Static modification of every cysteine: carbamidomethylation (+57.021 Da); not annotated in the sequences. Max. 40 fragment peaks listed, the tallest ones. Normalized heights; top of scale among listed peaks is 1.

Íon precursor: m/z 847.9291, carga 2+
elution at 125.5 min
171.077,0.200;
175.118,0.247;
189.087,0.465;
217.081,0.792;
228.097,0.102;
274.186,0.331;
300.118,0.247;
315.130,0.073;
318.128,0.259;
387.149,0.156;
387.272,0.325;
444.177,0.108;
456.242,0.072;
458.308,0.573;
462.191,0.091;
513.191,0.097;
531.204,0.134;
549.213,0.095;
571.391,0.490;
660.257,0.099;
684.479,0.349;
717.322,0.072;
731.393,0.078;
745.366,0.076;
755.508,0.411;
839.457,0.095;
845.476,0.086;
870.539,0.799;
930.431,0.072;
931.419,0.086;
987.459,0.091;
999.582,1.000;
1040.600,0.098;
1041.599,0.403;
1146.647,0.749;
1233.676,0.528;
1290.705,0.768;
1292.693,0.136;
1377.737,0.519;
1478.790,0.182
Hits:
  SETSGSFEDALLAIVR [99%]
Mods: none | Molecular formula: C73H119N19O27 | Calculated monoisotopic mass: 1693.8523 Da | Error: -5.1 ppm | Matched intensity: 82% | Bonds covered: 14 of 15 | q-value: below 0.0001 | Precursor neutral mass: 1693.844 Da
Ions assigned: 999.58 -> y9, 870.54 -> y8, 217.08 -> b2, 1290.71 -> y12, 1146.65 -> y10, 458.31 -> y4, 1233.68 -> y11, 1377.74 -> y13, 571.39 -> y5, 189.09 -> a2, 755.51 -> y7, 684.48 -> y6, 274.19 -> y2, 387.27 -> y3, 318.13 -> b3, 175.12 -> y1, 300.12 -> b3-H2O, 1478.79 -> y14, 387.15 -> b4-H2O, 531.20 -> b6-H2O, 444.18 -> b5-H2O, 549.21 -> b6

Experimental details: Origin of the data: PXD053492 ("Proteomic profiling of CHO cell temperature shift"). Sample source (organism): Cricetulus griseus. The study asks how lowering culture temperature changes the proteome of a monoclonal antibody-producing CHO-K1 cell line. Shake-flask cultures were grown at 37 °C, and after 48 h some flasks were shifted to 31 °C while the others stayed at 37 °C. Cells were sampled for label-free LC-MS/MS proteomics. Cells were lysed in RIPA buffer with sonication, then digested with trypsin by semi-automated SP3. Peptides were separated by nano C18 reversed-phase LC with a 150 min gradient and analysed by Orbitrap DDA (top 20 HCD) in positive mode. Experimental condition: strain: CHO-K1 (monoclonal antibody producing); material: cells; medium: SFM-II; treatment: temperature shift to 31 °C. For digestion, trypsin was used. Mass spectrometer Orbitrap Eclipse, fragmentation HCD.